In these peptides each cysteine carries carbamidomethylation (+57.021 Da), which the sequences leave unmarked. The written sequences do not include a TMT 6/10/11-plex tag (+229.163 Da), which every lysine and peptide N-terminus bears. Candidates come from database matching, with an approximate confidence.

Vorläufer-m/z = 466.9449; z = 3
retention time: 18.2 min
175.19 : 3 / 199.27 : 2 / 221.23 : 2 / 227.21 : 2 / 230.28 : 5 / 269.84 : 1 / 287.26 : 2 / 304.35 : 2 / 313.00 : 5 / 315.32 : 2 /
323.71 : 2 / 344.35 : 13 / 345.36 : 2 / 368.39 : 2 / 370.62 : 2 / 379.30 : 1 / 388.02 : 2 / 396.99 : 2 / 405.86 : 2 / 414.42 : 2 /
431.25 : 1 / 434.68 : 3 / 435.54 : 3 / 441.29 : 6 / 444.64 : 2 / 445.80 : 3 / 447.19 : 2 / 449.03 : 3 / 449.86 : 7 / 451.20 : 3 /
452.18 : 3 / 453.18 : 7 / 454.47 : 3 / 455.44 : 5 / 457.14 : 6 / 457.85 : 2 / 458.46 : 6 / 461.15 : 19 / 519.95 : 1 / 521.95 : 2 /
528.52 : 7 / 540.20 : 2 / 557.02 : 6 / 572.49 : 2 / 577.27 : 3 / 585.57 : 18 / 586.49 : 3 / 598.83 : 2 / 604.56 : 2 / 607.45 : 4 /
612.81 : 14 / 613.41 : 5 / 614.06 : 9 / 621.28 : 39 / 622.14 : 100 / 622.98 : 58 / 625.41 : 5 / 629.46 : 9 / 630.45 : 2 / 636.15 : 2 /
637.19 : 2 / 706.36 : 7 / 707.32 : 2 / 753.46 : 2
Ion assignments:
175.19,y1
344.35,b2
441.29,b3
461.15,precursor-H2O+++
528.52,y8++
557.02,y9++
612.81,b9++
625.41,b5
629.46,y4-NH3
630.45,y4-NH3 M+1
Candidate sequences:
- GGPPSQGGKR, probability 0.99
Modified residues: only the fixed ones
Theoretical neutral mass: 1397.8145 Da
Intensity explained: 19%
Protein match: Ribosome biogenesis regulatory protein homolog (RRS1, Q15050)
Location: 325-334

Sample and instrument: Sample: Homo sapiens. Peptides were generated by digestion with trypsin. Mass spectrometer: Orbitrap Fusion Lumos. Fragmentation method: CID. Fragment m/z values are accurate only to about 0.5.